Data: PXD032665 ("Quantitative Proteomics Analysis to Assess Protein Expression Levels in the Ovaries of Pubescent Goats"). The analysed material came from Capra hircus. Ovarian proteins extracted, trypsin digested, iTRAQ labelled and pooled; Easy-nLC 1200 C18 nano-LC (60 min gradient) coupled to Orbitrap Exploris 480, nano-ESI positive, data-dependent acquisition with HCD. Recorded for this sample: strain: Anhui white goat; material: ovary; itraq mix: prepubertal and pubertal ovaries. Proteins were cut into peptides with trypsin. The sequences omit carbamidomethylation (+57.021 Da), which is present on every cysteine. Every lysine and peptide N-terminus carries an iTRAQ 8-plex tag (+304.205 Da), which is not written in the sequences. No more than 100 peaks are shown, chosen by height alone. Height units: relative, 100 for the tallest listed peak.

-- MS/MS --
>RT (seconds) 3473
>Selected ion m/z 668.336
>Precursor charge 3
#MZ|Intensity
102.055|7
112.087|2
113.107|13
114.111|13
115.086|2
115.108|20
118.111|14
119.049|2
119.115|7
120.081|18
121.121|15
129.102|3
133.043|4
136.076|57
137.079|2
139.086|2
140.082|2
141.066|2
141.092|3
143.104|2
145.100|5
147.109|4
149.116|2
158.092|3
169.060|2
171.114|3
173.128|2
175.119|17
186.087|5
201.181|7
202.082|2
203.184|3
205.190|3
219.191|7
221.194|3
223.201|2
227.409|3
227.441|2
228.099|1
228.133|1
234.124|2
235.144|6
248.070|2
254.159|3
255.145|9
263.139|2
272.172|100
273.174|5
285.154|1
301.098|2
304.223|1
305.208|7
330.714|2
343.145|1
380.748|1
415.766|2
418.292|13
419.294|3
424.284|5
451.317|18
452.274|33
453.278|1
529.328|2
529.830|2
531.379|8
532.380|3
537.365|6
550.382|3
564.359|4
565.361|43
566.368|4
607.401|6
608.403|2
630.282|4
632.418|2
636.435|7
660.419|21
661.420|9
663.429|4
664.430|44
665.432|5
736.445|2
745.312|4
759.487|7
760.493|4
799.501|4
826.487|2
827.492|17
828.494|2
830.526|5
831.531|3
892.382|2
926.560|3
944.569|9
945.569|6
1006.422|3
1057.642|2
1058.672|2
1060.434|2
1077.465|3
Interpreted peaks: y1 +R (175.119) | y2 +P (272.172) | y5 +END (630.282) | y6 +D (745.312) | y7 +F (892.382) | y8 +N (1006.422) | y9 +A (1077.465) | b1 +F (452.274) | b2 +L (565.361) | b3 +V (664.430) | b4 +Y (827.492) | b5 +V (926.560) | y1-NH3 (158.092) | y2-H2O (254.159) | y2-NH3 (255.145) | y9-NH3 (1060.434) | a1 (424.284) | a2 (537.365) | a3 (636.435) | a4 (799.501) | internal VA (171.114) | internal AN (186.087) | internal VY-CO (235.144) | internal VY (263.139) | internal VAN (285.154) | immonium E (102.055) | immonium R-NH3 (112.087) | immonium Y (136.076) | reporter (113.107) | reporter (114.111) | reporter (115.108) | reporter (118.111) | reporter (119.115) | reporter (121.121) | immonium Y isotope (137.079) | y2 isotope (273.174) | b1 isotope (453.278) | b2 isotope (566.368) | b3 isotope (665.432) | b4 isotope (828.494)
Suggested sequence: FLVYVANFDENDPR, 0.90
Formula: C85[13C]7H135N22[15N]O27
Matched intensity: 66%
Bonds covered: 11 of 13
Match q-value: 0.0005
Observed mass: 2001.986 Da